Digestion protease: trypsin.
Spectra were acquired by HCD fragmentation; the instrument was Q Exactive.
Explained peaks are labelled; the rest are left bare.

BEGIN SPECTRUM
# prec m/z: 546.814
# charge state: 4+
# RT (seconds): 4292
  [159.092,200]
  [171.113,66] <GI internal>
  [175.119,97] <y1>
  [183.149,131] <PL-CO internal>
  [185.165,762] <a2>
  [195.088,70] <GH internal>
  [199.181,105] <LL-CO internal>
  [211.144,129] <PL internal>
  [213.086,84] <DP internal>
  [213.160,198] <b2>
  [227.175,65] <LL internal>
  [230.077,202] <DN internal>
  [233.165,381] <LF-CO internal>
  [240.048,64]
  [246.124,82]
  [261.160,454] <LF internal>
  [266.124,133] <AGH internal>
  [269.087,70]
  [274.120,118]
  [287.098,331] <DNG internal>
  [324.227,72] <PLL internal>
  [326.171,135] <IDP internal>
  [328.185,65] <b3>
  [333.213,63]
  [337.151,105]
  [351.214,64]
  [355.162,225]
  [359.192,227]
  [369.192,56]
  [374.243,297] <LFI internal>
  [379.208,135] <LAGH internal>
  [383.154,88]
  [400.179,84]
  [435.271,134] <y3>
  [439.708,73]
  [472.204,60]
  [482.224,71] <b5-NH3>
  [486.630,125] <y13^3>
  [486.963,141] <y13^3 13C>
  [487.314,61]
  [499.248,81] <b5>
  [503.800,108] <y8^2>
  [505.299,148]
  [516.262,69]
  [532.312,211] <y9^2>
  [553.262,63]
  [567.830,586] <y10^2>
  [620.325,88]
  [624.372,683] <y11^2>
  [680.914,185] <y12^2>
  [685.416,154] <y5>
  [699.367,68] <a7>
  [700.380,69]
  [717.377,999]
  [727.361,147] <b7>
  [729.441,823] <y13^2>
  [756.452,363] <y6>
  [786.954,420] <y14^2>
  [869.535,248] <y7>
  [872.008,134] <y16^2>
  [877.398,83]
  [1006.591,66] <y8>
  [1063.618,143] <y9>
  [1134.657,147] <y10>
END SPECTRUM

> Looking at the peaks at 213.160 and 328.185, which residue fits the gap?
A gap of 115.025 fits aspartate (D), residue mass 115.027.

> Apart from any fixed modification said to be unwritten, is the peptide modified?
No modifications to list.

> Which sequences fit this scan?
LVDNGIDPLLAGHIAHLFIR
Estimated probability: 99%

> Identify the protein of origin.
Glutamate--cysteine ligase (PSYICH_LOCUS5878, A0A9P0CSK8), residues 354 to 373.

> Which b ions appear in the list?
b2, b3, b5 and b7.

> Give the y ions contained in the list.
y1, y3, y5, y6, y7, y8, y9, y10, y11, y12, y13, y14 and y16.

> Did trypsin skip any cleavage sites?
Count: 0.